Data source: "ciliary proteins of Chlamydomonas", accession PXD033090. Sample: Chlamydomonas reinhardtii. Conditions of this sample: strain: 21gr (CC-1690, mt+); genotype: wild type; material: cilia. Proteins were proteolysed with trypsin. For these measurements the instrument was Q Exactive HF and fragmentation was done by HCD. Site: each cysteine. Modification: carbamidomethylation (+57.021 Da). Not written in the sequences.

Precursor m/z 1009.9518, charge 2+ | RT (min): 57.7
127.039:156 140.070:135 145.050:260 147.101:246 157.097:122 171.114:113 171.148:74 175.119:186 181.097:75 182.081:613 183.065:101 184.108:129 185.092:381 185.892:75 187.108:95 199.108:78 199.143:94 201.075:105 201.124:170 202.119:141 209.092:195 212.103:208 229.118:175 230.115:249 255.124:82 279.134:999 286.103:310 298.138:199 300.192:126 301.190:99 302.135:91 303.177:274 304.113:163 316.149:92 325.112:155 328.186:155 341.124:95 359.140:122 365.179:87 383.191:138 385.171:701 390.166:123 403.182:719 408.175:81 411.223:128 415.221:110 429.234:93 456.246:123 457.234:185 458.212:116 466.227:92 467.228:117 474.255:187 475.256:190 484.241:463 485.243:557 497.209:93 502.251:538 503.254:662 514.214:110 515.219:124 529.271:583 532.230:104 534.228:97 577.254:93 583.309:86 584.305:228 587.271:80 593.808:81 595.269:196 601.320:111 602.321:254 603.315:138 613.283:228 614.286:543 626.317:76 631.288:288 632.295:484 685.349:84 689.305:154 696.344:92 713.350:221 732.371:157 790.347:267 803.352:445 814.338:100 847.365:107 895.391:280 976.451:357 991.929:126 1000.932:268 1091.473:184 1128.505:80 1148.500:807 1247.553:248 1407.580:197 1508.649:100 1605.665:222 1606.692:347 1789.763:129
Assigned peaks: y1 +R (175.12); y3 +GA (303.18); y5 +PE (529.27); y6 +C (689.31); y7 +T (790.35); y9 +SV (976.45); y10 +D (1091.47); y11 +G (1148.50); y12 +V (1247.55); y13 +C (1407.58); y14 +T (1508.65); y15++ +P (803.35); y17 +PS (1789.76); y17++ (895.39); b2 +QT (230.12); b2-H2O (212.10); b6-NH3 (595.27); a2 (202.12); prec-H2O++ (1000.93); internal DSV (302.14); internal PTC-H2O (341.12); internal PTC (359.14); internal TPSP (383.19); internal DSVT (403.18)
Suggested sequence: QTPSPTCVGDSVTCPEGAR
Match probability: 99%
Other contenders: none found
Chemical formula: C80H131N25O32S2
Calculated monoisotopic mass: 2017.8833 Da
Precursor error: +2.8 ppm
Share of listed intensity explained: 30%
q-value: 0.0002
Organism: Chlamydomonas reinhardtii
Observed mass: 2017.889 Da
Residues the ladder does not order: Q1-T2, P3-S4, S11-V12, P15-E16, G17-A18